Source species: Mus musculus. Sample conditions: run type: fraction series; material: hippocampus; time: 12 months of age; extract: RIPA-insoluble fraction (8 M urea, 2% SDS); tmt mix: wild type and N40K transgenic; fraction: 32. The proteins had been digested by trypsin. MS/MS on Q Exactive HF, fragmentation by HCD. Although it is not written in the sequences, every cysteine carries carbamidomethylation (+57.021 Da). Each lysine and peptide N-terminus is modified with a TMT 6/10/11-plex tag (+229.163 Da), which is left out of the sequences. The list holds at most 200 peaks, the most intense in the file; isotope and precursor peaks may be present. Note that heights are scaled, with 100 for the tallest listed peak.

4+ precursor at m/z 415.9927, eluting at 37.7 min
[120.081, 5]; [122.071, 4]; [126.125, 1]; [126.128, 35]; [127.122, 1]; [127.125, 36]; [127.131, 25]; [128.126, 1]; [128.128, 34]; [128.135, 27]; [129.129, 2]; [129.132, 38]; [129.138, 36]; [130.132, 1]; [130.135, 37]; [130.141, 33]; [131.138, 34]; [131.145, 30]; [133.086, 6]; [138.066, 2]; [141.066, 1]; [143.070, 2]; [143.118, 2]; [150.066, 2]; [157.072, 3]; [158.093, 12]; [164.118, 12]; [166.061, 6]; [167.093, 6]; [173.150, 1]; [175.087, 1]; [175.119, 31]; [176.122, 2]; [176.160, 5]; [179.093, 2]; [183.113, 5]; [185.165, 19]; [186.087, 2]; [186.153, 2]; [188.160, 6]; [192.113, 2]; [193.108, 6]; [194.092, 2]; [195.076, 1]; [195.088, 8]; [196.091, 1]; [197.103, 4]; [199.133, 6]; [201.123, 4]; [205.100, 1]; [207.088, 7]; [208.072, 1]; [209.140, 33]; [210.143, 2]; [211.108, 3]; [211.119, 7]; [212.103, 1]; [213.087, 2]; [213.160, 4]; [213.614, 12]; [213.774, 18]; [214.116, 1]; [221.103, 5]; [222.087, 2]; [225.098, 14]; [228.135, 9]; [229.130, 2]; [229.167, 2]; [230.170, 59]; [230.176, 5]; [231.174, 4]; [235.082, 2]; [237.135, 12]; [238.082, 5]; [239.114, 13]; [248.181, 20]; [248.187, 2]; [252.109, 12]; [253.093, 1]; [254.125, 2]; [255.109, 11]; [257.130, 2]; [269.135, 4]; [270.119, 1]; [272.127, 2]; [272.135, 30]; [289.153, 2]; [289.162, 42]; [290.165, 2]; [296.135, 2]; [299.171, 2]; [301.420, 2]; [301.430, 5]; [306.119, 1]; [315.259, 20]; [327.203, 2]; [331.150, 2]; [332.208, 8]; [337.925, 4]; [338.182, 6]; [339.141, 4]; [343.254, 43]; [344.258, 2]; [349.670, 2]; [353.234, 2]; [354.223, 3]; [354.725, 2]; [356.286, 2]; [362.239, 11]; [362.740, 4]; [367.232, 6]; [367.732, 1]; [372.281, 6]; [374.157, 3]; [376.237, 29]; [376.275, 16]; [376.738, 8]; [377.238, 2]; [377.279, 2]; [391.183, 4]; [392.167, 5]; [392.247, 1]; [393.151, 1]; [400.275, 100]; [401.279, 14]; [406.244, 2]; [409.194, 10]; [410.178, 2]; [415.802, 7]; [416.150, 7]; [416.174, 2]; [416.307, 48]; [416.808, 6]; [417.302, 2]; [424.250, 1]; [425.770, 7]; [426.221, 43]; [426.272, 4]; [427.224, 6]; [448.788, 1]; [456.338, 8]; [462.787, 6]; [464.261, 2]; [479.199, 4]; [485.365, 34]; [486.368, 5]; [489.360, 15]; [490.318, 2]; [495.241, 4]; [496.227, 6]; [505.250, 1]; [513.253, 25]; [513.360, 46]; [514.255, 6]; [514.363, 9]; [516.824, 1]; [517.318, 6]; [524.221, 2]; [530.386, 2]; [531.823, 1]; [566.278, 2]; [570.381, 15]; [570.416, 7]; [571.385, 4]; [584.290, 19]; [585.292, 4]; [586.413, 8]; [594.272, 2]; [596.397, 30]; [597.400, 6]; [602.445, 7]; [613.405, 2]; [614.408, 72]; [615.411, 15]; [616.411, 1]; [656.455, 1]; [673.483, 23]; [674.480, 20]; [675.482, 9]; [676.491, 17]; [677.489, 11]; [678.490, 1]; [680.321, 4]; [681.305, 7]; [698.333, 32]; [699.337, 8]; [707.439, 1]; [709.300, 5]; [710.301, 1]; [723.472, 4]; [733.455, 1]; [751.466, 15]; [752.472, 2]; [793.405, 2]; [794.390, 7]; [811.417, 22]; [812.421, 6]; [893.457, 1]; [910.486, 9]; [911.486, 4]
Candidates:
1. LGITHVLNASHNR, 99%
Modifications: only the fixed ones
Molecular formula: C69[13C]4H122N23[15N]O20
Monoisotopic mass: 1659.9372 Da
Matched intensity: 74%
Neutral mass: 1659.942 Da
Fragment annotation: 400.275 = b2; 614.408 = b4; 230.170 = whole tag; 513.360 = b3; 426.221 = y3; 343.254 = b1; 289.162 = y2; 129.132 = tag reporter; 130.135 = tag reporter; 127.125 = tag reporter; 129.138 = tag reporter; 126.128 = tag reporter; 485.365 = a3; 131.138 = tag reporter; 128.128 = tag reporter; 130.141 = tag reporter; 209.140 = internal HV-CO; 698.333 = y6; 175.119 = y1; 596.397 = b4-H2O; 131.145 = tag reporter; 272.135 = y2-NH3; 376.237 = b5 2+; 128.135 = tag reporter; 513.253 = y4; 127.131 = tag reporter; 811.417 = y7; 315.259 = a1; 584.290 = y5; 185.165 = internal VL-CO; 615.411 = b4 isotope; 751.466 = b5; 401.279 = b2 isotope; 225.098 = internal SH; 239.114 = internal TH; 252.109 = internal HN; 158.093 = y1-NH3; 237.135 = internal HV; 213.614 = y3 2+; 409.194 = y3-NH3; 514.363 = b3 isotope; 910.486 = y8; 228.135 = internal LN; 586.413 = a4; 376.738 = b5 2+ isotope; 699.337 = y6 isotope; 207.088 = internal SH-H2O; 425.770 = b6 2+; 211.119 = internal TH-CO; 794.390 = y7-NH3; 681.305 = y6-NH3; 812.421 = y7 isotope; 367.232 = b5-H2O 2+; 496.227 = y4-NH3; 338.182 = internal THV; 597.400 = b4-H2O isotope; 372.281 = a2; 514.255 = y4 isotope; 427.224 = y3 isotope; 486.368 = a3 isotope; 221.103 = internal TH-H2O; 585.292 = y5 isotope; 213.160 = internal VL; 231.174 = whole tag isotope; 723.472 = a5; 495.241 = y4-H2O; 426.272 = b6 2+ isotope; 339.141 = internal SHN; 680.321 = y6-H2O; 197.103 = internal SH-CO; 911.486 = y8 isotope; 752.472 = b5 isotope; 257.130 = y4 2+; 344.258 = b1 isotope; 210.143 = internal HV-CO isotope; 377.238 = b5 2+ 2nd isotope; 410.178 = internal NASH; 296.135 = internal ASH; 129.129 = tag reporter; 290.165 = y2 isotope; 186.087 = internal NA; 327.203 = internal VLN; 566.278 = y5-H2O; 349.670 = y6 2+; 176.122 = y1 isotope; 464.261 = internal HVLN; 299.171 = internal LNA; 793.405 = y7-H2O; 616.411 = b4 2nd isotope; 127.122 = tag reporter; 126.125 = tag reporter; 130.132 = tag reporter; 733.455 = b5-H2O; 367.732 = b5-H2O 2+ isotope; 893.457 = y8-NH3; 128.126 = tag reporter; 214.116 = y3 2+ isotope; 205.100 = y3-NH3 2+